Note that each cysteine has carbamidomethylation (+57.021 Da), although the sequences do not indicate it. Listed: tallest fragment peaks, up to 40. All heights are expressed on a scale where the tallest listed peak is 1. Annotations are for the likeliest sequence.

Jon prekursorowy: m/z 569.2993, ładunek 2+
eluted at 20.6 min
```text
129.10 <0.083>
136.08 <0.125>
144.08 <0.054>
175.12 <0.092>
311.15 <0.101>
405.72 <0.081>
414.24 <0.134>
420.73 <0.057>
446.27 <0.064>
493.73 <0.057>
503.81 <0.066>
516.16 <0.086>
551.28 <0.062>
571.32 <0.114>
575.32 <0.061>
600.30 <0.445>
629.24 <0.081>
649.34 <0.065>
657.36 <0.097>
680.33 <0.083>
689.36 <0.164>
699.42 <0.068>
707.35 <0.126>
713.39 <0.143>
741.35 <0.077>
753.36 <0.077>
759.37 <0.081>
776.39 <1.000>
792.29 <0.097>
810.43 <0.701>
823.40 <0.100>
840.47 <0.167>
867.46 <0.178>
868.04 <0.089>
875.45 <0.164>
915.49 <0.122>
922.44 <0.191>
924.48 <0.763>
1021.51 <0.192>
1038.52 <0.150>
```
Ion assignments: 414.24 = y4 | 600.30 = y6 +GE | 713.39 = y7 +L | 810.43 = y8 +P | 405.72 = y8^2+ | 867.46 = y9 +G | 924.48 = y10 +G | 1038.52 = y11 +N | 129.10 = y1-H2O | 1021.51 = y11-NH3
Suggested sequence: VNGGPLGEGLD[-18.0106]K, 0.85
Backbone bonds with an ion: 7 of 11
Species: Chlamydomonas reinhardtii

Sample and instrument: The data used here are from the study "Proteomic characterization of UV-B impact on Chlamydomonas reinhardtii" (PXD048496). The material is from Chlamydomonas reinhardtii. Conditions of this sample: material: cells, membrane-enriched pellet; treatment: UV-B; time: 16 h; medium: High Salt Medium. Digestion of the proteins employed trypsin. The spectra were recorded on Q Exactive HF.